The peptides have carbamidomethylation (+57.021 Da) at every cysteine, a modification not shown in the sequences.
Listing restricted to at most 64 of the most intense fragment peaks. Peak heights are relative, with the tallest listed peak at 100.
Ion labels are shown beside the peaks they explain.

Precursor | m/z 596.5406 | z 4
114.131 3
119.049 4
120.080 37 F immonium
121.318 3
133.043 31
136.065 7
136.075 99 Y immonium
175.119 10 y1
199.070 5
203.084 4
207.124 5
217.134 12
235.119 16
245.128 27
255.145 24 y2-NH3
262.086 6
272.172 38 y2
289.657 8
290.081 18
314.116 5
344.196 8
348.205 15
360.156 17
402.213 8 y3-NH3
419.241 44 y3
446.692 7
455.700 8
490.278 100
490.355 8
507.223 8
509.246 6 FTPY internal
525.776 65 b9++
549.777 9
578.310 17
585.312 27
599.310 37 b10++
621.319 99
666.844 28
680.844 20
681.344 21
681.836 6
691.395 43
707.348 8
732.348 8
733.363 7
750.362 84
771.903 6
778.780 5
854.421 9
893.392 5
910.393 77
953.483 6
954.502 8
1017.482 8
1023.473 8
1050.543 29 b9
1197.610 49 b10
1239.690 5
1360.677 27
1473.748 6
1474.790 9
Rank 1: RHANRRGDSFGDSFTPYFPR - strong, 90%
Mods: none; Elemental formula: C105H151N35O30; Calculated monoisotopic mass: 2382.1366 Da; Mass error: -1.4 ppm; Bonds covered: 5 of 19; Taxon: Homo sapiens; Order not shown by the fragments: R1-S9, G11-Y17
Likely co-fragmented peptide: PFVPHIPFDFYLCEMAFPR, charge 4, m/z 596.54; its peaks: 490.278 is y4 | 578.310 is b5 | 621.319 is y5 | 691.395 is b6 | 750.362 is y6 | 1360.677 is b11

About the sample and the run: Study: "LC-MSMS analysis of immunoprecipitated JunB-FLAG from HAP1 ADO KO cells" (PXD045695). Species of origin: Homo sapiens. The peptides result from digestion with trypsin. MS instrument: Orbitrap Eclipse | fragmentation: HCD.